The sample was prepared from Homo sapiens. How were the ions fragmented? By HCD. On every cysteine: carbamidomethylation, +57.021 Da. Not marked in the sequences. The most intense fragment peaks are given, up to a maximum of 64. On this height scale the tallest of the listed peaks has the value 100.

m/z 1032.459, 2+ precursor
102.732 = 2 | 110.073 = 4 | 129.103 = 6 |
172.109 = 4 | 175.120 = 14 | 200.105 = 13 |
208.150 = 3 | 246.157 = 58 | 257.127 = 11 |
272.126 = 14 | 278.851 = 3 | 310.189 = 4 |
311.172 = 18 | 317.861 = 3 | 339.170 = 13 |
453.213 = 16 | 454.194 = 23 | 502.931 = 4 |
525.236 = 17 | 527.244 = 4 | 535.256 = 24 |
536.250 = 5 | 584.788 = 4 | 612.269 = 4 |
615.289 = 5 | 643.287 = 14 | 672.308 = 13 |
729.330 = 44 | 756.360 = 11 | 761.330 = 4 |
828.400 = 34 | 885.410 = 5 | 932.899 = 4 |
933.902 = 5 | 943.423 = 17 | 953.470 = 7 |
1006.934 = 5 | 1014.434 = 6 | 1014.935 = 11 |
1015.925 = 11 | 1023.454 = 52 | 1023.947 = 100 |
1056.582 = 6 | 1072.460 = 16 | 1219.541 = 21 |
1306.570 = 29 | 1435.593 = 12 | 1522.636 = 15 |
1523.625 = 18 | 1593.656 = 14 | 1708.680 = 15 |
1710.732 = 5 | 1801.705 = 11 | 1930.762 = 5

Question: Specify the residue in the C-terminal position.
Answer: Arginine [R].

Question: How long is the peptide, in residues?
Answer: A total of 20 residues.

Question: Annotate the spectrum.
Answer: y1 at 175.120, y2 at 246.157, y5 at 535.256, y6 at 672.308, y7 at 729.330, y8 at 828.400, y9 at 943.423, y10 at 1072.460, y11 at 1219.541, y12 at 1306.570, y13 at 1435.593, y14 at 1522.636, y15 at 1593.656, y16 at 1708.680, y18^2 at 932.899, b2 at 200.105, b3 at 257.127, b4-NH3 at 339.170, b5-H2O at 453.213, b5-NH3 at 454.194, b6-NH3 at 525.236, b7-NH3 at 612.269, b18-NH3 at 1801.705, a2 at 172.109, p-H2O^2 at 1023.454, p-NH3^2 at 1023.947, internal GVD at 272.126, imm H at 110.073

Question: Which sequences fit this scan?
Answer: QAGVDASESFEDVGHSSDAR, near certain

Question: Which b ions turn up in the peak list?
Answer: b2 and b3.

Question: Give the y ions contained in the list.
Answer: y1, y2, y5, y6, y7, y8, y9, y10, y11, y12, y13, y14, y15, y16 and y18.

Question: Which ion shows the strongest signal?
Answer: The ion p-NH3^2 accounts for m/z 1023.947: the whole peptide after loss of ammonia.